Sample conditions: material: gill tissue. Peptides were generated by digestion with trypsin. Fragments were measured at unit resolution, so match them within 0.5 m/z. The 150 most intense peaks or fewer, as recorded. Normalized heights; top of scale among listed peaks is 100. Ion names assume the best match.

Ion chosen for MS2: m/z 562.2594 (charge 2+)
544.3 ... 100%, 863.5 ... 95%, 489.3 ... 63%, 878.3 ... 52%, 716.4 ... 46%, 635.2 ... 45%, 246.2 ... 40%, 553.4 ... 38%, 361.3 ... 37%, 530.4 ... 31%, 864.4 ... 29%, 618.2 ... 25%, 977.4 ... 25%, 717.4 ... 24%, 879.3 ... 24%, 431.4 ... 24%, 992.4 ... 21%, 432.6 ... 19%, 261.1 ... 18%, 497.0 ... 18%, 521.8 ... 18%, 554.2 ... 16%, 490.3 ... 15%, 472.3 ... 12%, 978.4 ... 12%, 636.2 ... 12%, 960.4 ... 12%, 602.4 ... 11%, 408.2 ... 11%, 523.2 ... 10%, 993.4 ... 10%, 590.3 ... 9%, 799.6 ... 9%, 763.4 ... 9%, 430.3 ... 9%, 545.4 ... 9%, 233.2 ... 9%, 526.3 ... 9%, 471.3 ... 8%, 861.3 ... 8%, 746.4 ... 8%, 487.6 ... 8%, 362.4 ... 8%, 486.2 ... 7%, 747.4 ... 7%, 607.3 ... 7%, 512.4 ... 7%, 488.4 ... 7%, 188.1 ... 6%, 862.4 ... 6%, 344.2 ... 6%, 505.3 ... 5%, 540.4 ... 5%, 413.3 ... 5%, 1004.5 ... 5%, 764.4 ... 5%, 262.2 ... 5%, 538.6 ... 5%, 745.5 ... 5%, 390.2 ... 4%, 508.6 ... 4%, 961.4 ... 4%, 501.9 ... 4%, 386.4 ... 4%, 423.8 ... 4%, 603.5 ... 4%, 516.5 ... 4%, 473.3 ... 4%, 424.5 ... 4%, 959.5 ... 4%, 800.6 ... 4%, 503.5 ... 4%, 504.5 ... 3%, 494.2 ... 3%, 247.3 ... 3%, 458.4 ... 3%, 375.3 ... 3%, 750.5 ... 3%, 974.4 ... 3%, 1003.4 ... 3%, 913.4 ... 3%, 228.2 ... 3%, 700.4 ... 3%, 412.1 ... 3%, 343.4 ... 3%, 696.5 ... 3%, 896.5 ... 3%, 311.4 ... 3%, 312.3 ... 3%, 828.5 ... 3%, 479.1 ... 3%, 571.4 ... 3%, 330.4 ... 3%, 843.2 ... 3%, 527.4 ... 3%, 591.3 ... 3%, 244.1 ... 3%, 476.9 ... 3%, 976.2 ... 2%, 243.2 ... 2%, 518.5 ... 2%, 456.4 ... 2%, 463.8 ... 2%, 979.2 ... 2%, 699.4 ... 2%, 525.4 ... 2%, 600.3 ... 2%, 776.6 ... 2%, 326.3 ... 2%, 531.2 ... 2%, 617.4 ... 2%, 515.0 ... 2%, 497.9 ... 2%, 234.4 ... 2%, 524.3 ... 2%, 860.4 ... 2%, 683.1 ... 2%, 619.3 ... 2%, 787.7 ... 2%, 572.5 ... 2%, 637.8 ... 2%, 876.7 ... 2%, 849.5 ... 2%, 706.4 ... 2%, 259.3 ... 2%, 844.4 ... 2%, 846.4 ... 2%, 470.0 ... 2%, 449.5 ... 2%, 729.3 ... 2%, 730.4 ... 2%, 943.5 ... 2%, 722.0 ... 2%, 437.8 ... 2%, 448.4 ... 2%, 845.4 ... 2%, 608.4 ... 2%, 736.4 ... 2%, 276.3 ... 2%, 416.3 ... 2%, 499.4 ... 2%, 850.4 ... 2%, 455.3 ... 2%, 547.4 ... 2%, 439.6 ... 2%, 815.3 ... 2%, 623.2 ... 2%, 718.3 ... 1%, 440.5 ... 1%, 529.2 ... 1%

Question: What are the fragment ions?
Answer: 246.2 (y2 +VK) | 361.3 (y3 +D) | 489.3 (y4 +Q) | 602.4 (y5 +I) | 716.4 (y6 +N) | 863.5 (y7 +M[Oxidation]) | 992.4 (y8 +E) | 497.0 (y8++) | 261.1 (b2 +ME) | 408.2 (b3 +M[Oxidation]) | 635.2 (b5 +NI) | 763.4 (b6 +Q) | 878.3 (b7 +D) | 977.4 (b8 +V) | 228.2 (y2-H2O) | 344.2 (y3-NH3) | 471.3 (y4-H2O) | 699.4 (y6-NH3) | 243.2 (b2-H2O) | 390.2 (b3-H2O) | 617.4 (b5-H2O) | 618.2 (b5-NH3) | 860.4 (b7-H2O) | 959.5 (b8-H2O) | 960.4 (b8-NH3) | 233.2 (a2) | 553.4 (p-H2O++) | 362.4 (y3 13C) | 490.3 (y4 13C) | 603.5 (y5 13C) | 619.3 (b5-NH3 13C) | 636.2 (b5 13C) | 717.4 (y6 13C) | 764.4 (b6 13C) | 864.4 (y7 13C) | 879.3 (b7 13C) | 961.4 (b8-NH3 13C) | 978.4 (b8 13C) | 993.4 (y8 13C)

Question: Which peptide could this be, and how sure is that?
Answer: MEM[Oxidation]NIQDVK
Confidence: 99%

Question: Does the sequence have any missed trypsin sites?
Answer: Zero missed sites.

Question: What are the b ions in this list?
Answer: b2, b3, b5, b6, b7 and b8.